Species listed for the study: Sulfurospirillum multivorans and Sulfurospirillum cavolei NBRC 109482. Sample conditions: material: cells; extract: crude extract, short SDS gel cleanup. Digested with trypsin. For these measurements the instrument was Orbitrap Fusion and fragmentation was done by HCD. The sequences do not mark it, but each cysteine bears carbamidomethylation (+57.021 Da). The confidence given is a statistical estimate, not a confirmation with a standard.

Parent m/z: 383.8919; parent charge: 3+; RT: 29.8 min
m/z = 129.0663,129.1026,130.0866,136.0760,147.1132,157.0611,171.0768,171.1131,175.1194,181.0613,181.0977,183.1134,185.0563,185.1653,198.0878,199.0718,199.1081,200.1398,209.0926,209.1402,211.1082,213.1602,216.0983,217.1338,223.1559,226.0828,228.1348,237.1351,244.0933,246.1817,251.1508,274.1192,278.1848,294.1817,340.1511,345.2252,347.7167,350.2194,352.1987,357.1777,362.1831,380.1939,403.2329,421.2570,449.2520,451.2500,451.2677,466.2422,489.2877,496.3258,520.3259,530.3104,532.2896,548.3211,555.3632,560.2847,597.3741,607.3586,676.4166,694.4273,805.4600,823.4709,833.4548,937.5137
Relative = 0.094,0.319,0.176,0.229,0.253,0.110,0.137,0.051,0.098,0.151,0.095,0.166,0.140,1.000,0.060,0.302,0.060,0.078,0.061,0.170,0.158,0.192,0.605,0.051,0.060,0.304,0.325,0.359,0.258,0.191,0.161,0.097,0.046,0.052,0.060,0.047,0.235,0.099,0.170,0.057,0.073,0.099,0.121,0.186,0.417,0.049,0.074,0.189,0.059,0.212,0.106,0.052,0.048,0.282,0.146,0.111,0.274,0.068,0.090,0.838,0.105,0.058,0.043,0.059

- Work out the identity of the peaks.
  147.1132 y_1
246.1817 y_2
496.3258 y_4
597.3741 y_5
694.4273 y_6
347.7167 y_6^2
823.4709 y_7
937.5137 y_8
213.1602 b_2
129.1026 y_1-H2O
130.0866 y_1-NH3
676.4166 y_6-H2O
805.4600 y_7-H2O
403.2329 y_7-H2O^2
185.1653 a_2
350.2194 int LHV
352.1987 int TLH
357.1777 int LNE
449.2520 int PTLH
451.2677 int TLHV
548.3211 int PTLHV

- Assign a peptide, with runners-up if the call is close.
  VLNEPTLHVK
Certainty: 0.99
Next best: none in contention

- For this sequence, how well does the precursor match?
  Referenced to the computed m/z of 383.8924, the error is -1.3 ppm.

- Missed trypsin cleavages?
  None present.

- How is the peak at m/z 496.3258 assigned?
  It is y_4 at m/z 496.3258: the last 4 residues (LHVK), charge 1+.

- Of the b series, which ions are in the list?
  b2.